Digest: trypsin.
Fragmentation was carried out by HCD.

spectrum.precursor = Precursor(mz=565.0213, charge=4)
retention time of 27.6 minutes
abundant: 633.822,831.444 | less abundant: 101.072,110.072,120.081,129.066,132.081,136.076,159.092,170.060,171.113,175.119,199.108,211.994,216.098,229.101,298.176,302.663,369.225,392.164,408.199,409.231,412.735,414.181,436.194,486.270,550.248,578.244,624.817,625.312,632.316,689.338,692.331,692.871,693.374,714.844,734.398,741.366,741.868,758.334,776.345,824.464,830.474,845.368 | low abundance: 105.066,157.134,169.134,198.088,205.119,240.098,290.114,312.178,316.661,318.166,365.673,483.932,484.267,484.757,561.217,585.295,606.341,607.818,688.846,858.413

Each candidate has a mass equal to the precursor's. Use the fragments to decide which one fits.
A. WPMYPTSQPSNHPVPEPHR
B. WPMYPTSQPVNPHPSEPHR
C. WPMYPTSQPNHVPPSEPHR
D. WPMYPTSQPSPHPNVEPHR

Answer: A

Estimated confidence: 0.99
Peaks accounted for: 101.072 -> Imm-Q; 110.072 -> Imm-H; 136.076 -> Imm-Y; 159.092 -> Imm-W; 171.113 -> internal PT-28; 175.119 -> y1; 198.088 -> internal SQ-18; 199.108 -> internal PT; 205.119 -> y3^2; 216.098 -> internal SQ; 229.101 -> internal PM; 312.178 -> y2; 318.166 -> y5^2; 392.164 -> internal PMY; 409.231 -> y3; 436.194 -> internal PSNH; 484.757 -> y8^2; 550.248 -> a4; 578.244 -> b4; 585.295 -> y10^2; 624.817 -> y11-18^2; 625.312 -> y11-17^2; 632.316 -> internal PSNHPV; 633.822 -> y11^2; 688.846 -> y12-18^2; 689.338 -> y12-17^2; 734.398 -> y6; 741.366 -> y13^2; 741.868 -> y13^2 isotope; 758.334 -> b6-18; 776.345 -> b6; 831.444 -> y7; 845.368 -> b7-18